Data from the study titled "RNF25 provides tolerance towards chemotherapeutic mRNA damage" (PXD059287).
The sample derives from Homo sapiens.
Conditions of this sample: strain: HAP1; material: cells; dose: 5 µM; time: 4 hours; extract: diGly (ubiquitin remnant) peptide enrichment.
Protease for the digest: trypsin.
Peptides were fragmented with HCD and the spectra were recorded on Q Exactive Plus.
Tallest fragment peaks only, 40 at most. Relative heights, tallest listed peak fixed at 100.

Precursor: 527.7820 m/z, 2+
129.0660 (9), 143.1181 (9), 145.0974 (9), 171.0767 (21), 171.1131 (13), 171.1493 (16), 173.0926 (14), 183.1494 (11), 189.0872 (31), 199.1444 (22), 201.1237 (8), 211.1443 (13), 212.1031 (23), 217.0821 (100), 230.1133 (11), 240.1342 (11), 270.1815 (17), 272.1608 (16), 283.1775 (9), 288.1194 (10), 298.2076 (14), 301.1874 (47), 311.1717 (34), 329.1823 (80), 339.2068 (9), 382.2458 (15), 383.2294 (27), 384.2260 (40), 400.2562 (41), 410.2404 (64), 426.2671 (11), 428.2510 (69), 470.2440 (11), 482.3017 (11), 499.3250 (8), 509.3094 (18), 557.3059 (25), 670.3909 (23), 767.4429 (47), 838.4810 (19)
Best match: TDAPLMQFK(+4.03) [very strong, 99%]
PTMs: a SILAC label on K9
Elemental formula: C47H71[2H]4N11O14S
Matched intensity: 33%
Bond coverage: 6 of 8
Organism: Homo sapiens
Neutral mass: 1053.549 Da
Residues whose order the peaks leave open: T1-D2, F8-K9
Annotation:
* 189.09 = a2
* 217.08 = b2
* 288.12 = b3
* 298.21 = y2
* 384.23 = y6^2+
* 426.27 = y3
* 470.24 = internal-PLMQ
* 557.31 = y4
* 670.39 = y5
* 767.44 = y6
* 838.48 = y7